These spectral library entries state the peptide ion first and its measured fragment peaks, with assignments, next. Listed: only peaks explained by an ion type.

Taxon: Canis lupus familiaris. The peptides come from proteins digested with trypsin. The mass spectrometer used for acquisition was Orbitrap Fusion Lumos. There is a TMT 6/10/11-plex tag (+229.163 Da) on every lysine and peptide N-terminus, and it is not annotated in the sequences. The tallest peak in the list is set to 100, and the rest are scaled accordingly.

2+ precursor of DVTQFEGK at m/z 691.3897
[
230.113 : 4 (internal TQ)
230.170 : 100 (whole tag)
345.197 : 93 (b1)
376.276 : 23 (y1)
416.270 : 35 (a2)
433.297 : 57 (y2)
444.266 : 36 (b2)
527.305 : 9 (b3-18)
544.328 : 6 (y3-18)
562.339 : 40 (y3)
645.379 : 17 (a4)
655.361 : 12 (b4-18)
673.372 : 51 (b4)
709.408 : 48 (y4)
792.445 : 15 (a5)
819.460 : 6 (y5-18)
820.442 : 49 (b5)
837.468 : 25 (y5)
921.490 : 11 (y6-17)
938.514 : 45 (y6)
949.484 : 37 (b6)
1006.507 : 10 (b7)
1037.582 : 22 (y7)
]
Confidence: firm, 99%

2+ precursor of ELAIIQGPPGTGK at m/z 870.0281
[
230.170 : 100 (whole tag)
331.218 : 12 (a1)
359.213 : 60 (b1)
376.275 : 20 (y1)
433.297 : 35 (y2)
472.298 : 46 (b2)
543.335 : 99 (b3)
656.418 : 69 (b4)
688.419 : 26 (y5)
769.506 : 27 (b5)
785.472 : 51 (y6)
842.496 : 47 (y7)
897.559 : 21 (b6)
953.532 : 14 (y8-17)
970.546 : 14 (y8)
1083.633 : 13 (y9)
]
Confidence: firm, 99%